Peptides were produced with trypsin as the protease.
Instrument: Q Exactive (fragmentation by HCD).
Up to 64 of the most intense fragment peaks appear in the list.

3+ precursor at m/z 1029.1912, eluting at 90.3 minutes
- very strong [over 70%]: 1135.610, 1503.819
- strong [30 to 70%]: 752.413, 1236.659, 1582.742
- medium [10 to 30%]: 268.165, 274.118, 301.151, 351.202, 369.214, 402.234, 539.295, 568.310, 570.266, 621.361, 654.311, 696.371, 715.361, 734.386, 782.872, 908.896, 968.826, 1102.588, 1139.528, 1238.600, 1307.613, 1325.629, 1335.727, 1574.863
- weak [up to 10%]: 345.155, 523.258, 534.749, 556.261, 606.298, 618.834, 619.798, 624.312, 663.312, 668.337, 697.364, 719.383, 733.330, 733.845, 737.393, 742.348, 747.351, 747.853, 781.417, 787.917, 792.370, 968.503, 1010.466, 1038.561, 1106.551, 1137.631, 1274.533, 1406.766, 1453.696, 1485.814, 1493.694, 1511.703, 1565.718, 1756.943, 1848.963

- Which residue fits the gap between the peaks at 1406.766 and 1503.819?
  Peak-to-peak difference 97.053; matches proline (P), residue mass 97.053.

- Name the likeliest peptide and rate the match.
  ISNAHTIGC[Carbamidomethyl]NAVSWAPAVTPGSILEHPASK [0.99]

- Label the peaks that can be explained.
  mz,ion
402.234,y4
539.295,y5
668.337,y6
781.417,y7
1038.561,y10
1135.610,y11
568.310,y11 2+
1236.659,y12
618.834,y12 2+
1335.727,y13
1406.766,y14
1503.819,y15
752.413,y15 2+
1574.863,y16
523.258,b5
624.312,b6
737.393,b7
534.749,b10 2+
1139.528,b11
570.266,b11 2+
1238.600,b12
619.798,b12 2+
1325.629,b13
663.312,b13 2+
1511.703,b14
1582.742,b15
1485.814,y15-H2O
606.298,b6-H2O
719.383,b7-H2O
1307.613,b13-H2O
654.311,b13-H2O 2+
1493.694,b14-H2O
747.351,b14-H2O 2+
747.853,b14-NH3 2+
1565.718,b15-NH3
782.872,b15-H2O 2+
268.165,internal PAV
274.118,internal SW
345.155,internal SWA
369.214,internal PAVT

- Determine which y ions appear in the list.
  y4, y5, y6, y7, y10, y11, y12, y13, y14, y15 and y16.

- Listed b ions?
  b5, b6, b7, b10, b11, b12, b13, b14 and b15.